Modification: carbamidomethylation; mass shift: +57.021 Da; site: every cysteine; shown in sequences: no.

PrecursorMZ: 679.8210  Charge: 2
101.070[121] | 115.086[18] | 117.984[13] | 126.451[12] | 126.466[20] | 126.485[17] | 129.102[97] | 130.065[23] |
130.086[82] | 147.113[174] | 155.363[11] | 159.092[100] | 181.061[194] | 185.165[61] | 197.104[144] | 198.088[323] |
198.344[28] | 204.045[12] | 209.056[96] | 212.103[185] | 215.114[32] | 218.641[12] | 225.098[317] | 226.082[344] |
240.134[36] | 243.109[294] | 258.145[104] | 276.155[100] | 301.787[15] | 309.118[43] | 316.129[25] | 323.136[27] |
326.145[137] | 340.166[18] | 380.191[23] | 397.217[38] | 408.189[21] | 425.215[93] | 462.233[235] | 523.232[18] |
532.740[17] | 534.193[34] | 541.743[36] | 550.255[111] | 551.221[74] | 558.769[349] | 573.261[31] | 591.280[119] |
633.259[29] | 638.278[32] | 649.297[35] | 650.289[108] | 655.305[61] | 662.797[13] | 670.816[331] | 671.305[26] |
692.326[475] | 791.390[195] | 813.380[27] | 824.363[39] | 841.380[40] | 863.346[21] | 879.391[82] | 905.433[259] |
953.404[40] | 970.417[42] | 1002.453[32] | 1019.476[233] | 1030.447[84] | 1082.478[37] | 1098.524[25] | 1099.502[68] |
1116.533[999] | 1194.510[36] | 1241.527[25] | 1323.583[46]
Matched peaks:
m/z 147.113: y1
m/z 276.155: y2
m/z 462.233: y3
m/z 591.280: y4
m/z 692.326: y5
m/z 791.390: y6
m/z 905.433: y7
m/z 1019.476: y8
m/z 1116.533: y9
m/z 558.769: y9(2+)
m/z 243.109: b2
m/z 340.166: b3
m/z 129.102: y1-H2O
m/z 130.086: y1-NH3
m/z 258.145: y2-H2O
m/z 573.261: y4-H2O
m/z 1002.453: y8-NH3
m/z 1098.524: y9-H2O
m/z 1099.502: y9-NH3
m/z 550.255: y9-NH3(2+)
m/z 225.098: b2-H2O
m/z 226.082: b2-NH3
m/z 323.136: b3-NH3
m/z 551.221: b5-NH3
m/z 649.297: b6-H2O
m/z 650.289: b6-NH3
m/z 879.391: b8-H2O
m/z 1194.510: b10-H2O
m/z 101.070: a1
m/z 215.114: a2
m/z 670.816: prec-H2O(2+)
m/z 671.305: prec-NH3(2+)
m/z 212.103: int(NP)
m/z 316.129: int(EW)
m/z 326.145: int(NPN)
m/z 425.215: int(PNNV)
m/z 655.305: int(PNNVTE)
m/z 159.092: W immonium
Leading candidate: QNPNNVTEWEK
Posterior probability: 0.99
Mods: none
Matched intensity: 78%
Cleavages seen: 9 of 10
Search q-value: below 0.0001
Protein match: Pre-mRNA-splicing factor SYF1 (SMACR_03797, A0A8S9A7B1)
Taxon: Sordaria macrospora
Order not fixed by the main ion series: Q1-N2

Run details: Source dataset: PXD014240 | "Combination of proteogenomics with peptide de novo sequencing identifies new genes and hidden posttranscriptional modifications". Sample origin: Sordaria macrospora. The digestion used trypsin.